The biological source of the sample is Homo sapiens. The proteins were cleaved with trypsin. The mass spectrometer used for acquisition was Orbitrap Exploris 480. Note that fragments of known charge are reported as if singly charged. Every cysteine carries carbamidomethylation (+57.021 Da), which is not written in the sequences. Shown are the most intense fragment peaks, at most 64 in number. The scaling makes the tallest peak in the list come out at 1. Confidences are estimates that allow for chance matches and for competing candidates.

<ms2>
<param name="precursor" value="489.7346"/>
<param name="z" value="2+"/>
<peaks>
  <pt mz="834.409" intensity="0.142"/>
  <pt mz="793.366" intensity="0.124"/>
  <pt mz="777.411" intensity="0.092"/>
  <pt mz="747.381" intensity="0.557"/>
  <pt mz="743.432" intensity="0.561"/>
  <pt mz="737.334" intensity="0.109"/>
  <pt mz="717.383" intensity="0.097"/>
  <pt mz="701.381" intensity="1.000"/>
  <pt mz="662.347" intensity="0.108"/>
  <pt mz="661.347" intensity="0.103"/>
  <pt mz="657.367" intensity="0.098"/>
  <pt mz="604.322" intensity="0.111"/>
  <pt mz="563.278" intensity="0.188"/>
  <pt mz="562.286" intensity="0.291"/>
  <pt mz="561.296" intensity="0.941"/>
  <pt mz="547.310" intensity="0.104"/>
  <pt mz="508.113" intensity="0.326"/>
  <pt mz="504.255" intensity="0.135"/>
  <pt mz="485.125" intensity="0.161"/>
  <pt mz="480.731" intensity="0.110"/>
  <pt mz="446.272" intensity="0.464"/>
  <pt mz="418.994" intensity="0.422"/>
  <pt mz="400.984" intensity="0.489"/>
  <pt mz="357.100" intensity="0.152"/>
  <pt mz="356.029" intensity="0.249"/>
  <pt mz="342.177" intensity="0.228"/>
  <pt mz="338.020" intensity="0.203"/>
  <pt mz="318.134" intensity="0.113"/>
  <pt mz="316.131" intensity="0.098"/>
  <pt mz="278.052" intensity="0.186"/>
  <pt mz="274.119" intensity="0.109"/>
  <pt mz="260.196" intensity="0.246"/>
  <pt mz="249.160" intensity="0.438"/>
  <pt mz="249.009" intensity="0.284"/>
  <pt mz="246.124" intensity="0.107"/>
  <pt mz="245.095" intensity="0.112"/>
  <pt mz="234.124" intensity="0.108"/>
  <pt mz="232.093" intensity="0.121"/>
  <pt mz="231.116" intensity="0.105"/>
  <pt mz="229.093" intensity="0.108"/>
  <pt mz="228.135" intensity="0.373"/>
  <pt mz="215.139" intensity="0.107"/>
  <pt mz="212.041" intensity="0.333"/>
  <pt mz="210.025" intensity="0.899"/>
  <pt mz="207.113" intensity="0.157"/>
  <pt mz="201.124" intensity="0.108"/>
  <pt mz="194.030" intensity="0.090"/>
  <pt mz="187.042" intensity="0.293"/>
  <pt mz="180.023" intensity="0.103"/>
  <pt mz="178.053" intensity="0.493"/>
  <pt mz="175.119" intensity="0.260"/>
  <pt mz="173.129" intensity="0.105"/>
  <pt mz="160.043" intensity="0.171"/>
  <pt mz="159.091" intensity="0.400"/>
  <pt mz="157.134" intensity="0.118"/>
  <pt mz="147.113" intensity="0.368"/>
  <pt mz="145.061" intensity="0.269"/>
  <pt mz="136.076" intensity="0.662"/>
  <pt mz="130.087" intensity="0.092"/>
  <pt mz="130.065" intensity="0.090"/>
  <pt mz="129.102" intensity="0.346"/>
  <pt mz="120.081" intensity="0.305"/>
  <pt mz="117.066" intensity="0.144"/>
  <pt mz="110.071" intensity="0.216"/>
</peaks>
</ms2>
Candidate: SGSWDGTLR - very strong
Calculated mass: 977.4567 Da
Precursor error: -2.1 ppm
Cleavages seen: 5 of 8
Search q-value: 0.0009
Protein: Small ribosomal subunit protein RACK1 (RACK1, P63244)
Neutral mass: 977.455 Da
Residues whose order the peaks leave open: S1-G2, G6-L8
Marked peaks:
| m/z | ion |
|---|---|
| 175.119 | y1 |
| 446.272 | y4 |
| 561.296 | y5 |
| 747.381 | y6 |
| 834.409 | y7 |
| 145.061 | b2 |
| 232.093 | b3 |
| 117.066 | a2 |
| 480.731 | precursor-H2O^2 |
| 159.091 | immonium W |